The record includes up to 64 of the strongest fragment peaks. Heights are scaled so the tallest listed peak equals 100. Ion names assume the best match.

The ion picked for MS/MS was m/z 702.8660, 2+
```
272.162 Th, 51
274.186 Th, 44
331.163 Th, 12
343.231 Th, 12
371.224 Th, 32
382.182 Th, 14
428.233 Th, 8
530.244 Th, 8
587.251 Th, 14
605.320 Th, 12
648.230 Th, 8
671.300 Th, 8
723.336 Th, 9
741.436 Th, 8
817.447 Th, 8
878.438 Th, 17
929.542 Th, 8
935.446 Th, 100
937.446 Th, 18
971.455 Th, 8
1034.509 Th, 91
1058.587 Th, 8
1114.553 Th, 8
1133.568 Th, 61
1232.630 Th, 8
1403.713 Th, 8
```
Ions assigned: y(2) +VR at 274.186 | y(9) at 1034.509 | y(10) +V at 1133.568 | y(11) +V at 1232.630 | b(3) +TAV at 272.162 | b(4) +V at 371.224
Best candidate: TAVVVGC[Carbamidomethyl]ITDDVR
Estimated confidence: 0.90
Other possibilities: none
Theoretical neutral mass: 1403.7079 Da
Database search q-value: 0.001

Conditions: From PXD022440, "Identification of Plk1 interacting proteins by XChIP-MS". Biological source: Xenopus laevis. Sample conditions: material: chromatin immunoprecipitate from sperm nuclei replicated in egg extract; extract: formaldehyde cross-linked chromatin immunoprecipitation, in-gel tryptic digest. Protease used: trypsin. Which instrument? TripleTOF 4600.